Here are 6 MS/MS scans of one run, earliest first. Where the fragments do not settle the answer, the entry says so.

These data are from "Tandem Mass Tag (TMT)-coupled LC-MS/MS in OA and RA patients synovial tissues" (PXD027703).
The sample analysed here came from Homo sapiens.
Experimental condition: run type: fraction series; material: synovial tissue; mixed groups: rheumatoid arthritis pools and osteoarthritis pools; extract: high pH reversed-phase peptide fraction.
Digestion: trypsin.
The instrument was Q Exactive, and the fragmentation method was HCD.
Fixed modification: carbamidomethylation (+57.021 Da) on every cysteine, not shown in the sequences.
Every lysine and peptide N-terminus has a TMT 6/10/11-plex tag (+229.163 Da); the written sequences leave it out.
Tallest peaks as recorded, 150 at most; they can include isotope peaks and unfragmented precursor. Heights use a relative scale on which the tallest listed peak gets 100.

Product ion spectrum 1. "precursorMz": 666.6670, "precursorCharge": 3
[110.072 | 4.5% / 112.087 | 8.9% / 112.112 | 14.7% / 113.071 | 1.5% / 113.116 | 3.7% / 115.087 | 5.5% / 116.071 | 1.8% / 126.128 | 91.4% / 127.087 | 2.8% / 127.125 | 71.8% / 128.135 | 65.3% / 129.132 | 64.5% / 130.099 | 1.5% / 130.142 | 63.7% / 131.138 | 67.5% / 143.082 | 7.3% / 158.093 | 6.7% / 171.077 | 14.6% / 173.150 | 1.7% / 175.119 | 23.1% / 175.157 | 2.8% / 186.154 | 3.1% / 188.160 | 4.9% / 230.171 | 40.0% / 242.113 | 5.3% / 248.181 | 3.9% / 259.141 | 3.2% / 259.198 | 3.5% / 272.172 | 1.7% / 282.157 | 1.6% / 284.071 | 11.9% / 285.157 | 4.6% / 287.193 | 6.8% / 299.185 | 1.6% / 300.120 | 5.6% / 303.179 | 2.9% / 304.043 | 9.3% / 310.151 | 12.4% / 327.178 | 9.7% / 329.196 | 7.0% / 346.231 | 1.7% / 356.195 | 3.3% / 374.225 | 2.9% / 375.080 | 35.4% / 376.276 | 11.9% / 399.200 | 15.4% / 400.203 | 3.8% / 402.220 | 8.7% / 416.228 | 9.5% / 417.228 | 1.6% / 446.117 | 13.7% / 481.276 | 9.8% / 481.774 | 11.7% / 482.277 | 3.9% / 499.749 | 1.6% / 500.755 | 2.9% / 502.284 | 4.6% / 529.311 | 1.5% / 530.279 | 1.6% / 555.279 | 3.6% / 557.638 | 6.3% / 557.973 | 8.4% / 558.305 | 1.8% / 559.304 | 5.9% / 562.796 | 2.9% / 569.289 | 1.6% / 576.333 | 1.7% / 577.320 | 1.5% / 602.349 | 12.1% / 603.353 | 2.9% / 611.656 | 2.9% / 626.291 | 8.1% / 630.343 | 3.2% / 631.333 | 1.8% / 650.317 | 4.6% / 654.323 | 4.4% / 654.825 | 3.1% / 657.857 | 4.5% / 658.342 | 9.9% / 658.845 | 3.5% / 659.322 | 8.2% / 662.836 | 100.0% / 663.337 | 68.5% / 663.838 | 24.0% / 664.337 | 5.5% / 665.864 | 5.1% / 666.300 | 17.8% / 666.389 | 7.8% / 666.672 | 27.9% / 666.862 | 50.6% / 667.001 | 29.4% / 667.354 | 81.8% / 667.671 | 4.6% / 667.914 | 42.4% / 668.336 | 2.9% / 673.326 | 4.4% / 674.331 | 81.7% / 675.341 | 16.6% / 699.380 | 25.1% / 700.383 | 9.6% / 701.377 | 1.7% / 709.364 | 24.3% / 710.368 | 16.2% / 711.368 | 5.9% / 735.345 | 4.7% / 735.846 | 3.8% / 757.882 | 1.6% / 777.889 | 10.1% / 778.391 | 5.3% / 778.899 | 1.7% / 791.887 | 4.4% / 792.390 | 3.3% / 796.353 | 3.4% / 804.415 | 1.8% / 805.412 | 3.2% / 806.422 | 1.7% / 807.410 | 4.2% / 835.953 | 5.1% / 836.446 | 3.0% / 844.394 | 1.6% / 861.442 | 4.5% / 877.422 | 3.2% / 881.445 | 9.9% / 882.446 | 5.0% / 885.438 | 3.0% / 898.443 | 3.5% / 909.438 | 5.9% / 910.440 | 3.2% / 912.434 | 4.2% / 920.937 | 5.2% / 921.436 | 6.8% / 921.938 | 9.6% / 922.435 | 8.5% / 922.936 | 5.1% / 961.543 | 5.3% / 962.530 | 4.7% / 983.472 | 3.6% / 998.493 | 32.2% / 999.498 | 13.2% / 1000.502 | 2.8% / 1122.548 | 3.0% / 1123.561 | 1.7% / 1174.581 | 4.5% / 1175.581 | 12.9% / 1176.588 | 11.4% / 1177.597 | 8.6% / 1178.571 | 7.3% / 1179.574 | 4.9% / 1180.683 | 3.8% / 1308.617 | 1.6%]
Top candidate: GSQGDP(+15.99)GRP(+15.99)GEP(+15.99)GLP(+15.99)GAR, 0.70; alternatively other, 0.30
Precursor neutral mass: 1996.979 Da
Assignments:
175.119	y1
303.179	y3
416.228	y4
529.311	y5
699.380	y7
885.438	y9
998.493	y10
499.749	y10++
662.836	y13++
287.193	b1
374.225	b2
502.284	b3
559.304	b4
674.331	b5
844.394	b7
500.755	b8++
650.317	b11++
735.345	b13++
791.887	b14++
912.434	b17++
158.093	y1-NH3
399.200	y4-NH3
285.157	y6-NH3++
569.289	y11-NH3++
654.323	y13-NH3++
983.472	b8-NH3
259.198	a1
346.231	a2
666.672	precursor+++
999.498	precursor++
143.082	internal P(+15.99)G-CO
171.077	internal P(+15.99)G
242.113	internal P(+15.99)GA
300.120	internal P(+15.99)GE
327.178	internal P(+15.99)GR
626.291	internal P(+15.99)GRP(+15.99)GE
112.087	immonium R-NH3
230.171	cleaved tag
126.128	reporter
127.125	reporter
128.135	reporter
129.132	reporter
130.142	reporter
131.138	reporter
400.203	y4-NH3 M+1
417.228	y4 M+1
654.825	y13-NH3++ M+1
663.337	y13++ M+1
663.838	y13++ M+2
664.337	y13++ M+3
667.001	precursor+++ M+1
700.383	y7 M+1
735.846	b13++ M+1
792.390	b14++ M+1

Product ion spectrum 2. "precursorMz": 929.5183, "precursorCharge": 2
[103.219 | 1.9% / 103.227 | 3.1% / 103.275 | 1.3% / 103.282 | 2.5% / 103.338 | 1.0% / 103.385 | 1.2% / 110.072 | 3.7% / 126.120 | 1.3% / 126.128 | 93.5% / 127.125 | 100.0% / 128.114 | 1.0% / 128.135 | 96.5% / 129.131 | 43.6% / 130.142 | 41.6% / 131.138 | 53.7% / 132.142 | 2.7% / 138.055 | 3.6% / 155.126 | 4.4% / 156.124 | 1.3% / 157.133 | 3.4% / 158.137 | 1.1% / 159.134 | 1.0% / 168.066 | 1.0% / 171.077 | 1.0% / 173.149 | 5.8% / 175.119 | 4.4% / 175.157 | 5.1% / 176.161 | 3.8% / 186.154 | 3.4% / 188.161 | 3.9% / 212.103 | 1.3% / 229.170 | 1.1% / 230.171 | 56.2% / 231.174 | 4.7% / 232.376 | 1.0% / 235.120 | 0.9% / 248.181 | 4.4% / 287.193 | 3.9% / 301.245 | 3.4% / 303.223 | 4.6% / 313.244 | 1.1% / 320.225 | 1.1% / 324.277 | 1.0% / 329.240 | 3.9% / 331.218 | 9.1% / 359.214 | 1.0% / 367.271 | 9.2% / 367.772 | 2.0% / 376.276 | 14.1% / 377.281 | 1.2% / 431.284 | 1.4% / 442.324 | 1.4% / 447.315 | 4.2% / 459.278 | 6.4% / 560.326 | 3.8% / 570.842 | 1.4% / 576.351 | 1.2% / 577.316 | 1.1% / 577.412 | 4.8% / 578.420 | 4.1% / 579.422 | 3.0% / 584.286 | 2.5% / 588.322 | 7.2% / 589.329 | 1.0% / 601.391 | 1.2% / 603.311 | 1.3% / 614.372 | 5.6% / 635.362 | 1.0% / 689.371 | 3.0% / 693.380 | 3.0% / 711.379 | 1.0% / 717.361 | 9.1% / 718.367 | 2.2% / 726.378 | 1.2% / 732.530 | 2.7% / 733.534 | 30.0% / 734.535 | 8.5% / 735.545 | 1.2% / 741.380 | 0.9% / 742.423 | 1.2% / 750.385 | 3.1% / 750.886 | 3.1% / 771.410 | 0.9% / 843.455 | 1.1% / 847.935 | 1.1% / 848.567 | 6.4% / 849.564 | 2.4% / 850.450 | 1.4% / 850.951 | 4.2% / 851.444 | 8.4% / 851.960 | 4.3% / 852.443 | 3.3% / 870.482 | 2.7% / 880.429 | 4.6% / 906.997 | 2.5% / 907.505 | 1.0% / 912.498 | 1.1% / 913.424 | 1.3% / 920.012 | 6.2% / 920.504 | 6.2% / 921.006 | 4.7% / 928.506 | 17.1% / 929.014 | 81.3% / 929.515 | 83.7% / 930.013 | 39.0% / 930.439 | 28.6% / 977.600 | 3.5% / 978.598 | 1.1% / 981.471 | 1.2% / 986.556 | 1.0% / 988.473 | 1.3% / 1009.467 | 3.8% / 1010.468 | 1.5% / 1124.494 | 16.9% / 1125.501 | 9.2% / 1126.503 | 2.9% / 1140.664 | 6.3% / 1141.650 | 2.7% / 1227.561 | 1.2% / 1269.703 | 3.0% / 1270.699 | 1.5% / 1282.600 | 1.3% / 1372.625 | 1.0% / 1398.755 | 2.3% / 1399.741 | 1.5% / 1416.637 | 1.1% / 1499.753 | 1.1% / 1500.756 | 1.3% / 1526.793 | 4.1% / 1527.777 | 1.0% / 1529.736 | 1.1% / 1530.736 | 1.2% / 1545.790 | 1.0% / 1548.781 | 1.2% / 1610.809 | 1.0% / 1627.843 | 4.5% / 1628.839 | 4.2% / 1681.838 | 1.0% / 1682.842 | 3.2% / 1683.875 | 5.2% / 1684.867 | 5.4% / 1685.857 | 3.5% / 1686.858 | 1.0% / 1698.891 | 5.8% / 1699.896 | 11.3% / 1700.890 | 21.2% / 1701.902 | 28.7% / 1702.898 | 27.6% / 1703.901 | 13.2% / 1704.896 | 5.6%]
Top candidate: TQEEYEDKK picked at isotope +1, 0.99
Chemical formula: C73[13C]12H136N15[15N]3O27 | Precursor neutral mass: 1857.022 Da (M+1 peak) | Order not fixed by the main ion series: none
Assignments:
376.276	y1
733.534	y2
848.567	y3
977.600	y4
1140.664	y5
570.842	y5++
1269.703	y6
635.362	y6++
1398.755	y7
1526.793	y8
331.218	b1
459.278	b2
588.322	b3
717.361	b4
880.429	b5
1009.467	b6
1124.494	b7
741.380	b8++
303.223	a1
431.284	a2
560.326	a3
689.371	a4
981.471	a6
920.012	precursor-H2O++
929.014	precursor++
230.171	cleaved tag
126.120	reporter
126.128	reporter
127.125	reporter
128.135	reporter
129.131	reporter
130.142	reporter
131.138	reporter
132.142	reporter M+1
231.174	cleaved tag M+1
377.281	y1 M+1
589.329	b3 M+1
718.367	b4 M+1
734.535	y2 M+1
735.545	y2 M+2
849.564	y3 M+1
929.515	precursor++ M+1
930.013	precursor++ M+2
978.598	y4 M+1
1010.468	b6 M+1
1125.501	b7 M+1
1126.503	b7 M+2
1270.699	y6 M+1

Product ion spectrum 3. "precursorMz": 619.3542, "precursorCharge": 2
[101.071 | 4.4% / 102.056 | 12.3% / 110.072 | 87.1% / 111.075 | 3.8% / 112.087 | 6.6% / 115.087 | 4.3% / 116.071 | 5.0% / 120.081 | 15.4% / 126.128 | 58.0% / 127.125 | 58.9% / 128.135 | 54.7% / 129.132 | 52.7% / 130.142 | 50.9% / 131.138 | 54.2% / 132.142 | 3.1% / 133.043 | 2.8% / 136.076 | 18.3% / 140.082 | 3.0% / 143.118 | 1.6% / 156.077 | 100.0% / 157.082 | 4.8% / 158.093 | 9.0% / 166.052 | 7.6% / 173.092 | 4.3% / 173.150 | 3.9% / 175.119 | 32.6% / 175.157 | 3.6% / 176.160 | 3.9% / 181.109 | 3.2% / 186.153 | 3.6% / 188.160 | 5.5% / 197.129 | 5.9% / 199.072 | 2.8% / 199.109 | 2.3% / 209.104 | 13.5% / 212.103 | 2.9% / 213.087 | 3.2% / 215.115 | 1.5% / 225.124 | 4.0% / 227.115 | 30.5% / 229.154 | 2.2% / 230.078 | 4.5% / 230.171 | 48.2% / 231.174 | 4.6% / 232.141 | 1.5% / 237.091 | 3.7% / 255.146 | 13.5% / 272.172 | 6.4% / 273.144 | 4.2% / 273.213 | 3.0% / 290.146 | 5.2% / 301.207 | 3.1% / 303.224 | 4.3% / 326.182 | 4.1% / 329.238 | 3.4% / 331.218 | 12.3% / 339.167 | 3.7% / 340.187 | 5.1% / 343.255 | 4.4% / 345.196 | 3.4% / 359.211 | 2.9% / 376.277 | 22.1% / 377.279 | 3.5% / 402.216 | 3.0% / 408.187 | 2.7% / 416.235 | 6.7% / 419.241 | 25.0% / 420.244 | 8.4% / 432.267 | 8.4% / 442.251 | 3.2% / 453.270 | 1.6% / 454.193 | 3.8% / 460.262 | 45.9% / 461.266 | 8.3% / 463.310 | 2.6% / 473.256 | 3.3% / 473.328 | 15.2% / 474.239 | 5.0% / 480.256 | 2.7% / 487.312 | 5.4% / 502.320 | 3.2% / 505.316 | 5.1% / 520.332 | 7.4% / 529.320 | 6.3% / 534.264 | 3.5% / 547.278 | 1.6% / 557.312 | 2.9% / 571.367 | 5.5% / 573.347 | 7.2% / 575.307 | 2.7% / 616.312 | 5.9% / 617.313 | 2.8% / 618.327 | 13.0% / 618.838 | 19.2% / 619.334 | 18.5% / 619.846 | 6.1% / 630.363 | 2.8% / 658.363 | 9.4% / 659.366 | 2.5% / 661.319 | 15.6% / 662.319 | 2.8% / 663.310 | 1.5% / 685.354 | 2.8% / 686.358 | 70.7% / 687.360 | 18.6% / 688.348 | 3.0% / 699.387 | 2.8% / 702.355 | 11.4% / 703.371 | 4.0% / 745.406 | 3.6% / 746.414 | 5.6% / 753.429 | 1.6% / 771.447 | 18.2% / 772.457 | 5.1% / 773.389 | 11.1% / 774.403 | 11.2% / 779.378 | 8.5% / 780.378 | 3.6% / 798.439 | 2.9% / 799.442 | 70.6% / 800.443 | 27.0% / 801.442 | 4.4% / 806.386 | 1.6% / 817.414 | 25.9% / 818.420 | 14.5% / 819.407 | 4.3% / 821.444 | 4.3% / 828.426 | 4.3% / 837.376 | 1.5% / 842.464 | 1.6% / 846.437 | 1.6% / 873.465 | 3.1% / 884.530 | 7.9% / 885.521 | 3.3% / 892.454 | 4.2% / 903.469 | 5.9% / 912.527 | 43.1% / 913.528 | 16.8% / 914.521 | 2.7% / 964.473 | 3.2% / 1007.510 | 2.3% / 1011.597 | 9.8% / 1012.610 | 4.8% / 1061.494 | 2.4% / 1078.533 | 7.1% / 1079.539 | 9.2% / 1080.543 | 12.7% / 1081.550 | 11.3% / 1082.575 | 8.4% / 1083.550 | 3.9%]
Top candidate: TEPELLVAH, 0.99
Chemical formula: C53[13C]4H93N12[15N]O17 | Precursor neutral mass: 1236.694 Da | Order not fixed by the main ion series: none
Assignments:
156.077	y1
227.115	y2
326.182	y3
331.218	b1
460.262	b2
557.312	b3
686.358	b4
799.442	b5
912.527	b6
1011.597	b7
209.104	y2-H2O
442.251	b2-H2O
303.224	a1
432.267	a2
529.320	a3
658.363	a4
771.447	a5
884.530	a6
340.187	internal PEL
453.270	internal PELL
102.056	immonium E
110.072	immonium H
230.171	cleaved tag
126.128	reporter
127.125	reporter
128.135	reporter
129.132	reporter
130.142	reporter
131.138	reporter
111.075	immonium H M+1
132.142	reporter M+1
157.082	y1 M+1
231.174	cleaved tag M+1
461.266	b2 M+1
659.366	a4 M+1
687.360	b4 M+1
800.443	b5 M+1
801.442	b5 M+2
913.528	b6 M+1

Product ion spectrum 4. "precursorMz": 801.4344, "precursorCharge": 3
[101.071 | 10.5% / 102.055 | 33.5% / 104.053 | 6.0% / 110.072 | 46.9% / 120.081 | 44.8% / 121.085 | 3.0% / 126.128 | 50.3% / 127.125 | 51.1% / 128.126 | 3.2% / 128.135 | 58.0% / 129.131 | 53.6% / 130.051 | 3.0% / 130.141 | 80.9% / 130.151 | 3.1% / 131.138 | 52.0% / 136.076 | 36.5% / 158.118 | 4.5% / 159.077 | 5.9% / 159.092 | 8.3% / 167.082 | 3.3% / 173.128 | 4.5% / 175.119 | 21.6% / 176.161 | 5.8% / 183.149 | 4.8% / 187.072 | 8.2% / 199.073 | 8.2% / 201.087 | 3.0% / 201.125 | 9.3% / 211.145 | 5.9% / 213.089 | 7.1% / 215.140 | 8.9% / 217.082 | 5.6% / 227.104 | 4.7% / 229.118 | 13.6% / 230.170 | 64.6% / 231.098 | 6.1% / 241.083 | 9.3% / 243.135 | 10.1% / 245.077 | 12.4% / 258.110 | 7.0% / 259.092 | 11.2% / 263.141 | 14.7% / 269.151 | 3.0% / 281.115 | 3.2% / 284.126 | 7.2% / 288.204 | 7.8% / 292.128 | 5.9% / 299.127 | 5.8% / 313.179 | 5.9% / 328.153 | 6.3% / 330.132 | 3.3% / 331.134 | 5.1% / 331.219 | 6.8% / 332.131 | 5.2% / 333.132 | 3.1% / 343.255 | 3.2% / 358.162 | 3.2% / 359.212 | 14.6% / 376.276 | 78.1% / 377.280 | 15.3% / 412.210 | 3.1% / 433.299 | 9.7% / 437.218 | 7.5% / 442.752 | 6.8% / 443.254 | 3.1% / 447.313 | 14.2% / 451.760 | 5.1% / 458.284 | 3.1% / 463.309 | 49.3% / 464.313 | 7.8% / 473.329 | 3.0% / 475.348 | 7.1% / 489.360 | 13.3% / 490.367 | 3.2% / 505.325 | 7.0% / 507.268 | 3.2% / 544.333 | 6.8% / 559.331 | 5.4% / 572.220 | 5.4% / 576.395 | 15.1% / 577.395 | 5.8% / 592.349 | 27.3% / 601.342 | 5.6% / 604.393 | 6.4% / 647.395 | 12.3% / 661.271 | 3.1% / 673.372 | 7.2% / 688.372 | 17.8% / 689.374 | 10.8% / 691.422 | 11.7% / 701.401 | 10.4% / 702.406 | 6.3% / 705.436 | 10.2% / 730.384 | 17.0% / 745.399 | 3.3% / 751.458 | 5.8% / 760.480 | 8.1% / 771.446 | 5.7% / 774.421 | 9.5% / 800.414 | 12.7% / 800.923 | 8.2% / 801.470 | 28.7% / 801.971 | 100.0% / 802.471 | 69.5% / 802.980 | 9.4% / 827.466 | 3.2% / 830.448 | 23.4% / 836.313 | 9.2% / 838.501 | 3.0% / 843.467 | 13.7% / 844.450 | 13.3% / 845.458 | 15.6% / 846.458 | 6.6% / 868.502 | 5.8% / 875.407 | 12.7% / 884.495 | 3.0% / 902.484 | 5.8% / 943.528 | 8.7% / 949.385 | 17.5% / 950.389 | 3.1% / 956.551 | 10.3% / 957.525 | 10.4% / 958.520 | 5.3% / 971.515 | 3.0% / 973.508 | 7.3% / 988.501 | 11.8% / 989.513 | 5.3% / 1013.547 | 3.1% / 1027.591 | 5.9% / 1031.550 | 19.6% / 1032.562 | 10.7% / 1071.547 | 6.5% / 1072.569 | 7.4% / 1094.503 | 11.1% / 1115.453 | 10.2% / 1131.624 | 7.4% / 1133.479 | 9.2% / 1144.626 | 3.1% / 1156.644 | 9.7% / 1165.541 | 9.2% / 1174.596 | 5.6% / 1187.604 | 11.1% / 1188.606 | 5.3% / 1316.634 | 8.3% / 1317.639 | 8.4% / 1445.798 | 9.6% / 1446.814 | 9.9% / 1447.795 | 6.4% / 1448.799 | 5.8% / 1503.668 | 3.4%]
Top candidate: EVTEITEIEEEYEISK picked at isotope +3, 0.90
Chemical formula: C100[13C]8H173N19[15N]2O39 | Precursor neutral mass: 2401.281 Da (M+3 peak) | Order not fixed by the main ion series: I5-E7
Assignments:
376.276	y1
463.309	y2
576.395	y3
705.436	y4
868.502	y5
359.212	b1
458.284	b2
559.331	b3
688.372	b4
1031.550	b7
1144.626	b8
884.495	b6-H2O
1013.547	b7-H2O
331.219	a1
443.254	internal VTEI
102.055	immonium E
136.076	immonium Y
230.170	cleaved tag
126.128	reporter
127.125	reporter
128.126	reporter
128.135	reporter
129.131	reporter
130.141	reporter
131.138	reporter
377.280	y1 M+1
464.313	y2 M+1
577.395	y3 M+1
689.374	b4 M+1
1032.562	b7 M+1

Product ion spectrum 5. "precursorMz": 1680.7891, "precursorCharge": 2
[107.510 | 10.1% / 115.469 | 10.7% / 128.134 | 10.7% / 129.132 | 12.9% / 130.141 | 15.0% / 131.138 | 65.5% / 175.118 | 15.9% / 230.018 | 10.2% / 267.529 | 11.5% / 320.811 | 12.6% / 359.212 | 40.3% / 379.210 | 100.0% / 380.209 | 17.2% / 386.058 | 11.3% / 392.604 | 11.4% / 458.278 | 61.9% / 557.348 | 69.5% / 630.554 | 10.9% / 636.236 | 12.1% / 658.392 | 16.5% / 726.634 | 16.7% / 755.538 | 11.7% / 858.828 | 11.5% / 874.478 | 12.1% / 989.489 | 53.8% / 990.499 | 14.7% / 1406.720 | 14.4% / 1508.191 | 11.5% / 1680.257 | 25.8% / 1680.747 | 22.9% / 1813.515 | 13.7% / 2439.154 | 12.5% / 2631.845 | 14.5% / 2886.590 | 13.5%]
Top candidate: EVVTSEDGSDCPEAMDLGTLSGIGTLDGFR picked at isotope +3, 0.90
Chemical formula: C137[13C]4H226N35[15N]O54S2 | Precursor neutral mass: 3359.564 Da (M+3 peak) | Order not fixed by the main ion series: S5-E6, G8-D27, G28-F29
Assignments:
175.118	y1
379.210	y3
359.212	b1
458.278	b2
557.348	b3
658.392	b4
874.478	b6
989.489	b7
128.134	reporter
129.132	reporter
130.141	reporter
131.138	reporter
380.209	y3 M+1
990.499	b7 M+1

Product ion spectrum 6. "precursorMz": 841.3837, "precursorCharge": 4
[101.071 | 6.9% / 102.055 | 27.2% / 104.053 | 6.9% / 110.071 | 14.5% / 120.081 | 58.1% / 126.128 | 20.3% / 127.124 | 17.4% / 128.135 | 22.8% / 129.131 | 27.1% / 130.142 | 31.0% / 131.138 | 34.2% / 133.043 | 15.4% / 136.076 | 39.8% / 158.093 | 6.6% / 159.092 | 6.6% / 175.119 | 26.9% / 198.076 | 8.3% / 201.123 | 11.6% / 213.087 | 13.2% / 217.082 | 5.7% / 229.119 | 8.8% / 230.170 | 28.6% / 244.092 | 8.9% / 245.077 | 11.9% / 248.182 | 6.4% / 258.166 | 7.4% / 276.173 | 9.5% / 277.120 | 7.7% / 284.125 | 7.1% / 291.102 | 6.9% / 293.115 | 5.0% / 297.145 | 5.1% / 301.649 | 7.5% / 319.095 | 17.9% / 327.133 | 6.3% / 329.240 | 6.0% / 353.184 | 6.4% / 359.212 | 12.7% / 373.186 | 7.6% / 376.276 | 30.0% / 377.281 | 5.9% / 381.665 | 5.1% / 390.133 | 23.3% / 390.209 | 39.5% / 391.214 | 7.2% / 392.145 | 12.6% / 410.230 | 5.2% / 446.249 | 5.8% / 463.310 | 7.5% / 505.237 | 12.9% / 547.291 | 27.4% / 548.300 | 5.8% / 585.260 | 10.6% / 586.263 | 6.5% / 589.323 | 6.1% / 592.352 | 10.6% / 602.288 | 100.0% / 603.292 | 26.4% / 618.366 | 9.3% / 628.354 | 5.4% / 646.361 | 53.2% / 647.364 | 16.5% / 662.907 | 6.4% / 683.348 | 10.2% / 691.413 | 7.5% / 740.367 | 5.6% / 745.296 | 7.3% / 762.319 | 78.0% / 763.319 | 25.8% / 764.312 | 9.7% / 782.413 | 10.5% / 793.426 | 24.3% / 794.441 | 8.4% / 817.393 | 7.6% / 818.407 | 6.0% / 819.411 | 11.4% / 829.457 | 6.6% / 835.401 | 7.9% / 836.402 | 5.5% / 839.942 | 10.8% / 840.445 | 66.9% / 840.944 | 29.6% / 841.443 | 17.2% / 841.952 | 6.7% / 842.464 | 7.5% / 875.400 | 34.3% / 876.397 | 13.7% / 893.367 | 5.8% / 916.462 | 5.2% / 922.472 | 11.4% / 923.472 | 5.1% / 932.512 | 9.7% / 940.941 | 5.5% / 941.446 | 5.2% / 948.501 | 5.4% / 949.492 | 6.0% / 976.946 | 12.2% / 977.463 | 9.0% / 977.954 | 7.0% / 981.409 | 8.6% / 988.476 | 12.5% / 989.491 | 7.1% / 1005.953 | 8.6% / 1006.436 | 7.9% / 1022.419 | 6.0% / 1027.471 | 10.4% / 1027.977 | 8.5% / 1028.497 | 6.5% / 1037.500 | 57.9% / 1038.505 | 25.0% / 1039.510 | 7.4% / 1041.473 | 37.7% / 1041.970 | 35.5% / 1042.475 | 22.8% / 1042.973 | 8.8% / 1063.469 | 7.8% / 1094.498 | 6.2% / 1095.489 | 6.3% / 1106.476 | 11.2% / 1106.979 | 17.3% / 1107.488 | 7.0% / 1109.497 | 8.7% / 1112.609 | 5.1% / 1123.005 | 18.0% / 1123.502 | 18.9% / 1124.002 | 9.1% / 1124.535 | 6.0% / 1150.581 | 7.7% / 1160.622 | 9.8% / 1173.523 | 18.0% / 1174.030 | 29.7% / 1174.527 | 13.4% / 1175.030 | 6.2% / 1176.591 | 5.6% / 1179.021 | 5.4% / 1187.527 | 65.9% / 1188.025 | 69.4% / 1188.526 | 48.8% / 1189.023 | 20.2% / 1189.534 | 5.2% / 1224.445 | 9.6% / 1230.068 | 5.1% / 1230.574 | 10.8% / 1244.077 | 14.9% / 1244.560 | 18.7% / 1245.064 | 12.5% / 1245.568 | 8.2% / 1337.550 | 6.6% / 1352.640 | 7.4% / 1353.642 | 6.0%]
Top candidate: ESTVFEDLSDEAERDEYELLCPDNTR picked at isotope +1, 0.99
Chemical formula: C138[13C]4H218N35[15N]O56S | Precursor neutral mass: 3361.506 Da (M+1 peak) | Order not fixed by the main ion series: S9-D10, E11-D15, N24-T25
Assignments:
175.119	y1
390.209	y3
505.237	y4
602.288	y5
301.649	y5++
762.319	y6
381.665	y6++
875.400	y7
988.476	y8
1106.476	y18++
359.212	b1
446.249	b2
547.291	b3
646.361	b4
793.426	b5
922.472	b6
1037.500	b7
1150.581	b8
1352.640	b10
976.946	b15++
1041.473	b16++
1123.005	b17++
1187.527	b18++
1244.077	b19++
158.093	y1-NH3
373.186	y3-NH3
585.260	y5-NH3
745.296	y6-NH3
628.354	b4-H2O
1179.021	b18-NH3++
618.366	a4
201.123	internal TV
213.087	internal PD
217.082	internal ED-CO
229.119	internal DL
245.077	internal ED
277.120	internal FE
293.115	internal EY
327.133	internal PDN
392.145	internal FED
102.055	immonium E
120.081	immonium F
133.043	immonium C(cam)
136.076	immonium Y
230.170	cleaved tag
126.128	reporter
127.124	reporter
128.135	reporter
129.131	reporter
130.142	reporter
131.138	reporter
391.214	y3 M+1
586.263	y5-NH3 M+1
603.292	y5 M+1
647.364	b4 M+1
763.319	y6 M+1
876.397	y7 M+1
923.472	b6 M+1
1038.505	b7 M+1
1039.510	b7 M+2
1041.970	b16++ M+1
1042.475	b16++ M+2
1042.973	b16++ M+3
1106.979	y18++ M+1
1107.488	y18++ M+2
1123.502	b17++ M+1
1124.002	b17++ M+2
1188.025	b18++ M+1
1188.526	b18++ M+2
1189.023	b18++ M+3
1353.642	b10 M+1